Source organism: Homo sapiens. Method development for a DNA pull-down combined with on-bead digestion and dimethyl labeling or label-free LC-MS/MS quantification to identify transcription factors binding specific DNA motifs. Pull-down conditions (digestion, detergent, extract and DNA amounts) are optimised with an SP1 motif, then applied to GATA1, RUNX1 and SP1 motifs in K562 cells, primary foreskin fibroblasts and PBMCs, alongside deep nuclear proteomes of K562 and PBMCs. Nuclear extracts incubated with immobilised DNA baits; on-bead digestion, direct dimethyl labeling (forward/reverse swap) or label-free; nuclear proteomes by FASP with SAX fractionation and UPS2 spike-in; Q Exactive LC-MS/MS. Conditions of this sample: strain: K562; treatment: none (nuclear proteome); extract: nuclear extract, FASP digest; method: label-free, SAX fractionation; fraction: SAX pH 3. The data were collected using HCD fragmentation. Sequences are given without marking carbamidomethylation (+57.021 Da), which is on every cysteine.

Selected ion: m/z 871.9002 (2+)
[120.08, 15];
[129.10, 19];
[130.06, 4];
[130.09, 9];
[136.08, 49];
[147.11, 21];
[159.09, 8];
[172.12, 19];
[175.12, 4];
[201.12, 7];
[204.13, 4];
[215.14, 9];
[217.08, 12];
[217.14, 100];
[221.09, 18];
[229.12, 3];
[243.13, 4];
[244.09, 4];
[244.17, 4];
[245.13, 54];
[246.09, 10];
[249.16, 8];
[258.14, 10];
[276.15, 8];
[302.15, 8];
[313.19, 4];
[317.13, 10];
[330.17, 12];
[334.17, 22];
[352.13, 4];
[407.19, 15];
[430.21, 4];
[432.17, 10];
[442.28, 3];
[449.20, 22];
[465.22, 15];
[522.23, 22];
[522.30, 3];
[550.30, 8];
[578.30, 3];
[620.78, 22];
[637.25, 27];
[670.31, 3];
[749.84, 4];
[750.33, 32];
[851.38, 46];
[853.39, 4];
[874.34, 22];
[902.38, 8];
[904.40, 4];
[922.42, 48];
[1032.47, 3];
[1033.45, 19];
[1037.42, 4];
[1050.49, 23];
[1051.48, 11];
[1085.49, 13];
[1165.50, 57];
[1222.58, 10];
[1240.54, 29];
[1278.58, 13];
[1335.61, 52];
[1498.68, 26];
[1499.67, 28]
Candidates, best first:
#1 MLYGLDQATLDDMEK	very high, 99%
Formula: C74H119N17O27S2 | Mass error: -2.5 ppm | Share of listed intensity explained: 75% | Cleavages seen: 13 of 14 | Taxon: Homo sapiens | Residues whose order the peaks leave open: M1-L2
Peaks accounted for:
m/z 217.14: a2
m/z 1165.50: y10
m/z 245.13: b2
m/z 1335.61: y12
m/z 136.08: imm(Y)
m/z 922.42: y8
m/z 851.38: y7
m/z 750.33: y6
m/z 1499.67: y13 isotope
m/z 637.25: y5
m/z 1498.68: y13
m/z 1050.49: y9
m/z 334.17: int. LYG
m/z 522.23: y4
m/z 449.20: int. YGLD
m/z 147.11: y1
m/z 1033.45: y9-NH3
m/z 129.10: y1-H2O
m/z 221.09: int. YG
m/z 407.19: y3
m/z 465.22: b4
m/z 1278.58: y11
m/z 330.17: int. TLD
m/z 258.14: y2-H2O
m/z 215.14: int. TL
m/z 130.09: y1-NH3
m/z 550.30: a5
m/z 276.15: y2
m/z 201.12: int. LD-CO
m/z 244.09: int. DQ
m/z 749.84: y13²⁺
m/z 904.40: y8-H2O
m/z 1032.47: y9-H2O
m/z 229.12: int. LD
m/z 578.30: b5